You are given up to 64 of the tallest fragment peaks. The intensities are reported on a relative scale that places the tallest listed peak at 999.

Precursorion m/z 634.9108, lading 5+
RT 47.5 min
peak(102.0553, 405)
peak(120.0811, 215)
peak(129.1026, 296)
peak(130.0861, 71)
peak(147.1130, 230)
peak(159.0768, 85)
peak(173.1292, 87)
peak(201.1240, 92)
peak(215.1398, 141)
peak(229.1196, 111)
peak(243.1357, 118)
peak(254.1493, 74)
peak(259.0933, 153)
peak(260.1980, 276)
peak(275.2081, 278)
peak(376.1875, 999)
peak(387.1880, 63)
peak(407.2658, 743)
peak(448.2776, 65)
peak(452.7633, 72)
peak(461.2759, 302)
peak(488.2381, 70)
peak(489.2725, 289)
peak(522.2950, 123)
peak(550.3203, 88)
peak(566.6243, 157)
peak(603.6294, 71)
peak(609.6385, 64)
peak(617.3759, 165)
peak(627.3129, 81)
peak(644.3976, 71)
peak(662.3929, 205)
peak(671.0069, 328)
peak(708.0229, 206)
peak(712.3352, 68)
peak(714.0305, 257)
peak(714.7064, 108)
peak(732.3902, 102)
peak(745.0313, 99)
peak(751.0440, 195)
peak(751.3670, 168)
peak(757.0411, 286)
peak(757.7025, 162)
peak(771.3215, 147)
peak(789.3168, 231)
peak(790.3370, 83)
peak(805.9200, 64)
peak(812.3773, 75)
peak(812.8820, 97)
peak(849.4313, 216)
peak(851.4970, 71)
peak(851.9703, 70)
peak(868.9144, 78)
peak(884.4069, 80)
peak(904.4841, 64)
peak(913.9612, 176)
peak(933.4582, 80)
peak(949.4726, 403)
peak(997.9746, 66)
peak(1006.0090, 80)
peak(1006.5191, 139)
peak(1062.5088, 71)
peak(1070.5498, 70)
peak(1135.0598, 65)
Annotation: 102.0553: Imm-E; 120.0811: Imm-F; 129.1026: y1-H2O; 130.0861: y1-NH3; 147.1130: y1; 159.0768: b2; 254.1493: b3-H2O; 275.2081: y2; 387.1880: b4; 452.7633: y8++; 488.2381: b5; 566.6243: y15+++; 609.6385: y16+++; 662.3929: y6; 671.0069: y18+++; 714.0305: y19+++; 732.3902: y13++; 757.0411: y20+++; 771.3215: b8-H2O; 789.3168: b8; 805.9200: y14++; 849.4313: y15++; 884.4069: b9-H2O; 913.9612: y16++; 949.4726: y17++; 1006.0090: y18++; 1006.5191: y18++ M+1; 1070.5498: y19++; 1135.0598: y20++
Peptide: ASIDTGDELEELAESFNKMADEIGKSDKK
Confidence in the match: very high
Elemental formula: C133H216N34O53S
Calculated mass: 3169.4973 Da
Explained intensity: 46%
Bond coverage: 16 of 28
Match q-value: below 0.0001
Organism: Methanococcus maripaludis
Neutral mass: 3169.518 Da
Stretches of unproven order: A1-S2, I3-D4, G6-E8, N17-D21, E22-I23, G24-D27

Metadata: Species listed for the study: Nitratidesulfovibrio vulgaris str. Hildenborough and Methanococcus maripaludis S2. Conditions of this sample: treatment: monoculture; material: whole cells; medium: CCMA medium, anaerobic, 37 °C; time: stationary phase. Digested with trypsin. Spectra were acquired by HCD fragmentation; the instrument was Orbitrap Exploris 480.